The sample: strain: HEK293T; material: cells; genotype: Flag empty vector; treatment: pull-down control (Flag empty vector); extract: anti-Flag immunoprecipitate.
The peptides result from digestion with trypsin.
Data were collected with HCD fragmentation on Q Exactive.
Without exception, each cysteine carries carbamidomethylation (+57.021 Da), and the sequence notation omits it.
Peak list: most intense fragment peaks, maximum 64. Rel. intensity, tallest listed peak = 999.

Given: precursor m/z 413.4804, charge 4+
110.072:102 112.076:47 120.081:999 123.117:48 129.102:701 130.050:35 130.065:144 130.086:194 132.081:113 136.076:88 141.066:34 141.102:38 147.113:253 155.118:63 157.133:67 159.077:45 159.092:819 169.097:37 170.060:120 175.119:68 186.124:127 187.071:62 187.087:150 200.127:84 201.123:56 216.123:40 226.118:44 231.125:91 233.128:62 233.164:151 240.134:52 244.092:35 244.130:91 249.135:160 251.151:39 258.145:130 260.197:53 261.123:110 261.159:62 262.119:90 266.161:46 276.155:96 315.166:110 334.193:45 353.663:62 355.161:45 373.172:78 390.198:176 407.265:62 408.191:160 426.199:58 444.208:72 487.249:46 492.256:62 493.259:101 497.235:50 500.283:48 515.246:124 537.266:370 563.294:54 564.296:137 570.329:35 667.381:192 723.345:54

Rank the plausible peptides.
KHLSGEFGKPYFIK (99%)

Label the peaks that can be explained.
147.113	y1
260.197	y2
407.265	y3
570.329	y4
667.381	y5
334.193	y5++
500.283	y8++
266.161	b2
129.102	y1-H2O
130.086	y1-NH3
249.135	b2-NH3
240.134	internal-LSG-H2O
258.145	internal-LSG
408.191	internal-PYF
110.072	immonium H
120.081	immonium F
136.076	immonium Y
Looks chimeric with: KDAEAWFNEK/3 at m/z 413.20, with b2 244.130, y2 276.155, b3 315.166, y3 390.198, b4 444.208, b5 515.246, y4 537.266, y5 723.345